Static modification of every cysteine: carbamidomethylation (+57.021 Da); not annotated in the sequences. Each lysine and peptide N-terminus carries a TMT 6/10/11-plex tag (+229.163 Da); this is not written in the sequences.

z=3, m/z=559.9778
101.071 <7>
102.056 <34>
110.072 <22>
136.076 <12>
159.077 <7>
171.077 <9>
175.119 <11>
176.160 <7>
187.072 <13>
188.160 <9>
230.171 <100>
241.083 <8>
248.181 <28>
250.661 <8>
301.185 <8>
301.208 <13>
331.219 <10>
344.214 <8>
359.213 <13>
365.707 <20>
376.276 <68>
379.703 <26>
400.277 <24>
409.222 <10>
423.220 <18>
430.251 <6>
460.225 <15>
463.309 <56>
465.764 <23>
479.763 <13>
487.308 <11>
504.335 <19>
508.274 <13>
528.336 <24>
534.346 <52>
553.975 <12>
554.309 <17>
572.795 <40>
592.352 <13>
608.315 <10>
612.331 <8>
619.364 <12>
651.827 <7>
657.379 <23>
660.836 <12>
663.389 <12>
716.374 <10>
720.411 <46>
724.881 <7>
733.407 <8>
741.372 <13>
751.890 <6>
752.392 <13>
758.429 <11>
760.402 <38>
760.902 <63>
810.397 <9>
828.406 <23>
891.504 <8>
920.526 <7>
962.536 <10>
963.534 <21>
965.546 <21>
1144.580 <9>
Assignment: NREESLGEASK (0.99)
Chemical formula: C64[13C]8H122N18[15N]2O25; Monoisotopic mass: 1676.9099 Da; Mass error: +1.0 ppm; Bond coverage: 9 of 10; Protein match: Spectrin beta chain (SPTBN1, I3KE46); Residues: 1053-1063; Species: Oreochromis niloticus; Order not fixed by the main ion series: none
Annotated peaks: [(376.276, "y1"), (463.309, "y2"), (534.346, "y3"), (663.389, "y4"), (720.411, "y5"), (920.526, "y7"), (344.214, "b1"), (250.661, "b2(2+)"), (379.703, "b4(2+)"), (423.220, "b5(2+)"), (479.763, "b6(2+)"), (508.274, "b7(2+)"), (1144.580, "b8"), (572.795, "b8(2+)"), (608.315, "b9(2+)"), (651.827, "b10(2+)"), (612.331, "b3-NH3"), (741.372, "b4-NH3"), (828.406, "b5-NH3"), (553.975, "parent-H2O(3+)"), (554.309, "parent-NH3(3+)"), (102.056, "imm(E)"), (230.171, "whole tag")]

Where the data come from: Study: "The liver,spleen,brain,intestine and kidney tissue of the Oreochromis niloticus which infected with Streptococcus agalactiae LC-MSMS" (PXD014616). Sample source (organism): Oreochromis niloticus niloticus. The sample: fraction: 5. Protease: trypsin. Run on Q Exactive, fragmented with HCD.